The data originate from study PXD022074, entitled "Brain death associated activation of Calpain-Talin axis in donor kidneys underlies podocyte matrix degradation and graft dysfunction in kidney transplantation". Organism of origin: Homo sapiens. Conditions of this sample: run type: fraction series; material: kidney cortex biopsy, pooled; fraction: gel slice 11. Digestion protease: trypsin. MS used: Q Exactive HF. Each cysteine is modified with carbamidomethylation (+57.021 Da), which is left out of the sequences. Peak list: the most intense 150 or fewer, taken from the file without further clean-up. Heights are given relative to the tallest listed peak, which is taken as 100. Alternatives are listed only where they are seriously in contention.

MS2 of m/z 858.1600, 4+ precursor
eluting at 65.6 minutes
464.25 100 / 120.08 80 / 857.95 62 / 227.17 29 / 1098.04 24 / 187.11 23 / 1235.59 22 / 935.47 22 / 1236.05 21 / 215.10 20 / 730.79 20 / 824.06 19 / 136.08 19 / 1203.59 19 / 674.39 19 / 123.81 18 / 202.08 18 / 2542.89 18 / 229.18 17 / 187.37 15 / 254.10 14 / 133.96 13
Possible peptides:
1. VDLNSNGFICDYELHELFKEANM[+15.9949]PLPGYK	tentative
Interpreted peaks: 464.25 -> y4 | 674.39 -> y6 | 935.47 -> y8 | 1098.04 -> y18²⁺ | 1235.59 -> y20²⁺ | 824.06 -> y20³⁺ | 215.10 -> b2 | 187.11 -> a2 | 202.08 -> int(NS) | 120.08 -> imm(F) | 136.08 -> imm(Y)